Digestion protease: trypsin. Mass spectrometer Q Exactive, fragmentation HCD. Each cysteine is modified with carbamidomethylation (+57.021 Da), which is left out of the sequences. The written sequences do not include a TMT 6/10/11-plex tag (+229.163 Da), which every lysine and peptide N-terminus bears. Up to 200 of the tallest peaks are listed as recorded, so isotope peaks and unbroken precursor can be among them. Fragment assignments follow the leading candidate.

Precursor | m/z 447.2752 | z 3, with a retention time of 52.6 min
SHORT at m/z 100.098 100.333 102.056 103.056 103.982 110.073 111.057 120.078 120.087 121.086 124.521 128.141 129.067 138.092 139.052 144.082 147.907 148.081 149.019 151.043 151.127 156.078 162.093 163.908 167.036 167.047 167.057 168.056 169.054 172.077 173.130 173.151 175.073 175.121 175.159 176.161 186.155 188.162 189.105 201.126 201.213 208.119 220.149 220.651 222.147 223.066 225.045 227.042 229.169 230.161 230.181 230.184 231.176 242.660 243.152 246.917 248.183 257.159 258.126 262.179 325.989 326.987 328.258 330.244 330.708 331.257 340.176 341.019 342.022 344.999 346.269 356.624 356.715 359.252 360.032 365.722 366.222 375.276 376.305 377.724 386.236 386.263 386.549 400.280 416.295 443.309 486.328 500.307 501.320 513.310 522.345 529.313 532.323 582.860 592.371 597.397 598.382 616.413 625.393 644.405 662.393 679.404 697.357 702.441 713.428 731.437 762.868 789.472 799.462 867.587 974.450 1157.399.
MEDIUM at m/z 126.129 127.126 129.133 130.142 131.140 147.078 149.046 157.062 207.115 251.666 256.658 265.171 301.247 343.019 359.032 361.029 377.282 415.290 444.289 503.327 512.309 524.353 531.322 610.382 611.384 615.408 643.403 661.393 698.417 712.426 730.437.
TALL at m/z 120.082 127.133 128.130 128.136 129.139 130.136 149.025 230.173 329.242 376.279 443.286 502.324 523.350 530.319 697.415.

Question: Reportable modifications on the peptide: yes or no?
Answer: No, nothing to report.

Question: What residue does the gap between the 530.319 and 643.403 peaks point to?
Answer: Subtraction gives 113.084, which matches the residue mass of leucine or isoleucine (L/I) (113.084).

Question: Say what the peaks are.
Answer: 376.279: y1, 523.350: y2, 262.179: y2^2, 610.382: y3, 697.415: y4, 329.242: b1, 443.286: b2, 530.319: b3, 643.403: b4, 730.437: b5, 359.252: y1-NH3, 592.371: y3-H2O, 679.404: y4-H2O, 512.309: b3-H2O, 625.393: b4-H2O, 712.426: b5-H2O, 799.462: b6-H2O, 301.247: a1, 415.290: a2, 502.324: a3, 615.408: a4, 702.441: a5, 147.078: int. SS-CO, 157.062: int. SS-H2O, 173.130: int. SL-CO, 175.073: int. SS, 201.126: int. SL, 120.082: imm F, 230.173: intact tag, 126.129: reporter ion, 127.126: reporter ion, 127.133: reporter ion, 128.130: reporter ion, 128.136: reporter ion, 128.141: reporter ion, 129.133: reporter ion, 129.139: reporter ion, 130.136: reporter ion, 130.142: reporter ion, 131.140: reporter ion, 121.086: imm F M+1, 148.081: int. SS-CO M+1, 231.176: intact tag M+1, 330.244: b1 M+1, 377.282: y1 M+1, 416.295: a2 M+1, 444.289: b2 M+1, 503.327: a3 M+1, 513.310: b3-H2O M+1, 524.353: y2 M+1, 531.322: b3 M+1, 532.323: b3 M+2, 611.384: y3 M+1, 616.413: a4 M+1, 644.405: b4 M+1, 698.417: y4 M+1, 713.428: b5-H2O M+1, 731.437: b5 M+1

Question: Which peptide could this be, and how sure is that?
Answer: VNSLSSFK [very high]

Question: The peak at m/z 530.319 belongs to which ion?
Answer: m/z 530.319: b3, the first 3 residues (VNS), charge 1+.

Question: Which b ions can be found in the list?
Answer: b1, b2, b3, b4 and b5.

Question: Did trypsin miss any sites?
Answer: Zero.